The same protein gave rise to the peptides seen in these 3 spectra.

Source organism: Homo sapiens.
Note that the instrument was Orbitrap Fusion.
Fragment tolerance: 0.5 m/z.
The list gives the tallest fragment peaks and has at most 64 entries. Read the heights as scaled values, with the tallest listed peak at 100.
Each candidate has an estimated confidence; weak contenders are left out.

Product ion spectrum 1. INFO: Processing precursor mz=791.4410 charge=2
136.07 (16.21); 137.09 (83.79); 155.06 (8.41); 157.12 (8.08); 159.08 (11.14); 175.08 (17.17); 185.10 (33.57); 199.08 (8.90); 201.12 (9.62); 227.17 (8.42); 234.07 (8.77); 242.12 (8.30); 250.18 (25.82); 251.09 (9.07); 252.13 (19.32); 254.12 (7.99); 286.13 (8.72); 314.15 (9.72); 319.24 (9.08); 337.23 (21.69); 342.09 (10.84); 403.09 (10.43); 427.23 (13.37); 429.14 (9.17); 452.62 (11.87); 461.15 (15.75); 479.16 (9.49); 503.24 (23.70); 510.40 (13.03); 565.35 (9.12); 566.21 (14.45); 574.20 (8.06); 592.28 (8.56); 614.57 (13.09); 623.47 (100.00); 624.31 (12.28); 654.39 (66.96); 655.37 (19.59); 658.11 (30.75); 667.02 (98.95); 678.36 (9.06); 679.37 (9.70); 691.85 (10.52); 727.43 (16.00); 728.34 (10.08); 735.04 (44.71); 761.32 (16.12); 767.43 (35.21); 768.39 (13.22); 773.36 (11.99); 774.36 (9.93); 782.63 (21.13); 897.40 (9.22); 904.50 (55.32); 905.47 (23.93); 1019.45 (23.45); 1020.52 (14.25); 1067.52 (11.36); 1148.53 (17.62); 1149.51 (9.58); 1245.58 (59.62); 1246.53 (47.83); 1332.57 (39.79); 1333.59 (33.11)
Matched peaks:
| m/z | ion |
|---|---|
| 185.10 | y1 |
| 314.15 | y2 |
| 427.23 | y3 |
| 654.39 | y6 |
| 767.43 | y7 |
| 904.50 | y8 |
| 1019.45 | y9 |
| 510.40 | y9++ |
| 1148.53 | y10 |
| 1245.58 | y11 |
| 623.47 | y11++ |
| 1332.57 | y12 |
| 667.02 | y12++ |
| 735.04 | y13++ |
| 250.18 | b2 |
| 337.23 | b3 |
| 678.36 | b6 |
| 319.24 | b3-H2O |
| 782.63 | p-H2O++ |
| 655.37 | y6 13C |
| 768.39 | y7 13C |
| 905.47 | y8 13C |
| 1020.52 | y9 13C |
| 1149.51 | y10 13C |
| 1246.53 | y11 13C |
| 1333.59 | y12 13C |
Candidates, best first:
- IK(+8)SPEDHIGAVLER(+10) (prob. 99%)

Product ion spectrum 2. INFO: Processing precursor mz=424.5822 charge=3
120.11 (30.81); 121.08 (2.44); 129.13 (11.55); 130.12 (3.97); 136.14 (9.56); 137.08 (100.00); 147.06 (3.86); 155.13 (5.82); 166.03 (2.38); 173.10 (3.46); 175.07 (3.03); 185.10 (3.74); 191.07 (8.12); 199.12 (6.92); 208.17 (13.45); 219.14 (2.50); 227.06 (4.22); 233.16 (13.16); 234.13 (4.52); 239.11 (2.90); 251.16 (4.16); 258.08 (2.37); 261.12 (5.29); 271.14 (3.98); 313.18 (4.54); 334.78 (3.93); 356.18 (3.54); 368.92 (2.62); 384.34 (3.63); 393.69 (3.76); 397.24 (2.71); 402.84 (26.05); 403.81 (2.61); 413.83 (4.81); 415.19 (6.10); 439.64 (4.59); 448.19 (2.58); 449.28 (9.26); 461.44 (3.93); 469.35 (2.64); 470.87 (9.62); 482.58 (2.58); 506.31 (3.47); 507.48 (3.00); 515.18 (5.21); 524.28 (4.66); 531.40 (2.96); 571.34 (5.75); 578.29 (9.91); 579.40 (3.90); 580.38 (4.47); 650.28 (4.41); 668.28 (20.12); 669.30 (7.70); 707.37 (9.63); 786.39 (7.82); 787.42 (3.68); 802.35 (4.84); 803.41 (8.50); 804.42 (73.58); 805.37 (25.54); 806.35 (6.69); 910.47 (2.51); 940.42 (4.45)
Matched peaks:
| m/z | ion |
|---|---|
| 155.13 | y1 |
| 449.28 | y3 |
| 578.29 | y4 |
| 707.37 | y5 |
| 804.42 | y6 |
| 402.84 | y6++ |
| 470.87 | y7++ |
| 506.31 | y8++ |
| 261.12 | b2 |
| 137.08 | y1-H2O |
| 233.16 | a2 |
| 120.11 | imm F |
| 579.40 | y4 13C |
| 805.37 | y6 13C |
Candidates, best first:
- IFAK(+8)PEEQR(+10)K(+8) (prob. 99%)

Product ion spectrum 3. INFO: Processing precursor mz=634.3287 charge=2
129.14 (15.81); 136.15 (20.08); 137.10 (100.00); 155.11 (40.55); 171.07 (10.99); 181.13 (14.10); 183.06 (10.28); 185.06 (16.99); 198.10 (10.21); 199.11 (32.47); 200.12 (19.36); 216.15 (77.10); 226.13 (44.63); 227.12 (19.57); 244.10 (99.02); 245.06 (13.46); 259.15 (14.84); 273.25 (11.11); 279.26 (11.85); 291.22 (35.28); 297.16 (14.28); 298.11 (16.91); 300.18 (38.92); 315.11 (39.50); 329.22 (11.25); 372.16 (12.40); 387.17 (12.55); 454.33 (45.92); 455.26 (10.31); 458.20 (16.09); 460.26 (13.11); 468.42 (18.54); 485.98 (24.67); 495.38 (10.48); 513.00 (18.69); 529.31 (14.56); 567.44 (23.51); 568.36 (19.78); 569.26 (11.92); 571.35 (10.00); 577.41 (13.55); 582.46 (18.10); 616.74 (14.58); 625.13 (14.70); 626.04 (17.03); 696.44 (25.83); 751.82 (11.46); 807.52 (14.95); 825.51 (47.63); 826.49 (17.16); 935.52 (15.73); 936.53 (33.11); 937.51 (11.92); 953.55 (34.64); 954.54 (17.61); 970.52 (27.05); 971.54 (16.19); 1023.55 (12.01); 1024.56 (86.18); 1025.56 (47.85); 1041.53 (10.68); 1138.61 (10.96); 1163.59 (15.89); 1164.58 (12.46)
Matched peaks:
| m/z | ion |
|---|---|
| 155.11 | y1 |
| 291.22 | y2 |
| 454.33 | y3 |
| 567.44 | y4 |
| 696.44 | y5 |
| 825.51 | y6 |
| 953.55 | y7 |
| 1024.56 | y8 |
| 513.00 | y8++ |
| 577.41 | y9++ |
| 244.10 | b2 |
| 315.11 | b3 |
| 137.10 | y1-H2O |
| 273.25 | y2-H2O |
| 807.52 | y6-H2O |
| 935.52 | y7-H2O |
| 936.53 | y7-NH3 |
| 226.13 | b2-H2O |
| 297.16 | b3-H2O |
| 298.11 | b3-NH3 |
| 216.15 | a2 |
| 136.15 | imm Y |
| 455.26 | y3 13C |
| 826.49 | y6 13C |
| 937.51 | y7-NH3 13C |
| 954.54 | y7 13C |
| 1025.56 | y8 13C |
Candidates, best first:
- NEAQEEIYK(+8)K(+8) (prob. 99%)

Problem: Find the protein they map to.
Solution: Nucleolar GTP-binding protein 2 (GNL2, Q13823).

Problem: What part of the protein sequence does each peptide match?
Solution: NEAQEEIYKK (191-200), IKSPEDHIGAVLER (387-400), IFAKPEEQRK (632-641).

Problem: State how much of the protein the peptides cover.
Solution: Sequence coverage is 5% (34 of 731 residues).